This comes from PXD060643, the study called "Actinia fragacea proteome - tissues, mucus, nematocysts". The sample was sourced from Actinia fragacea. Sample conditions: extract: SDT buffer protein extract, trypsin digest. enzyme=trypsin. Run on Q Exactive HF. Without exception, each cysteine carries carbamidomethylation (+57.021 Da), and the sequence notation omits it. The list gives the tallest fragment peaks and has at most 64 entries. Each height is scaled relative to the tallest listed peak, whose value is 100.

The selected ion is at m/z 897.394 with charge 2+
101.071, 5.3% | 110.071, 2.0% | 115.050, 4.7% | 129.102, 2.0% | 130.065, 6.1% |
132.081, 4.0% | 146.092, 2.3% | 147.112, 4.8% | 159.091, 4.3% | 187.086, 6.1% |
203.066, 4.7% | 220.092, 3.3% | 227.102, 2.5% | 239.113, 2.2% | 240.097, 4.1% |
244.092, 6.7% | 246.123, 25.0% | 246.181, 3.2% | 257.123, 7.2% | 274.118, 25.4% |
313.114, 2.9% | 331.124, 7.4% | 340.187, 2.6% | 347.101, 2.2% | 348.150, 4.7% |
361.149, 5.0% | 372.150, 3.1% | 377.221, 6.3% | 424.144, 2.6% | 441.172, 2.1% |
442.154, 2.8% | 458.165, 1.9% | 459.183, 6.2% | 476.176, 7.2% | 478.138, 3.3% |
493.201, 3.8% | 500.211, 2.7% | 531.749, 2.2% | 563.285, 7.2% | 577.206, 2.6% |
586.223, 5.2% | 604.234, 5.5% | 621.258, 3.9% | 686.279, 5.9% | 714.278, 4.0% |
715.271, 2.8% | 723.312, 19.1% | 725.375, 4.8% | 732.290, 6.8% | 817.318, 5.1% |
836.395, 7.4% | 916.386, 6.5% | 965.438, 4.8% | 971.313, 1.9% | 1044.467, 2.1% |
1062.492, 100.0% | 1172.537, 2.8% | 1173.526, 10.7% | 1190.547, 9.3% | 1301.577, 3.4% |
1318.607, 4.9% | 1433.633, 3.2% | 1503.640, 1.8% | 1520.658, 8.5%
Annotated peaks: 147.112 -> y1; 246.181 -> y2; 377.221 -> y3; 563.285 -> y5; 723.312 -> y6; 836.395 -> y7; 965.438 -> y8; 1062.492 -> y9; 531.749 -> y9^2+; 1190.547 -> y10; 1318.607 -> y11; 1433.633 -> y12; 1520.658 -> y13; 274.118 -> b2; 361.149 -> b3; 476.176 -> b4; 604.234 -> b5; 732.290 -> b6; 129.102 -> y1-H2O; 1172.537 -> y10-H2O; 1173.526 -> y10-NH3; 1301.577 -> y11-NH3; 1503.640 -> y13-NH3; 458.165 -> b4-H2O; 586.223 -> b5-H2O; 714.278 -> b6-H2O; 715.271 -> b6-NH3; 246.123 -> a2; 203.066 -> SD internal; 227.102 -> PE internal; 244.092 -> DQ internal; 257.123 -> QQ internal; 313.114 -> SDQ-H2O internal; 331.124 -> SDQ internal; 340.187 -> PEI internal; 347.101 -> CGE internal; 372.150 -> DQQ internal; 459.183 -> SDQQ internal; 478.138 -> CGEM internal; 500.211 -> PEIC internal; 686.279 -> PEICGE internal; 101.071 -> immonium Q; 159.091 -> immonium W
Sequence: SWSDQQPEICGEMVK
Reliability: 0.99
PTMs: only the fixed ones | Monoisotopic mass: 1792.7760 Da | Matched intensity: 82% | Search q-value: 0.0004 | Source protein: Uncharacterized protein LOC116297886 (LOC116297886, A0A6P8I2N1) | Residues: 47-61 | Residues whose order the peaks leave open: S1-W2, G11-E12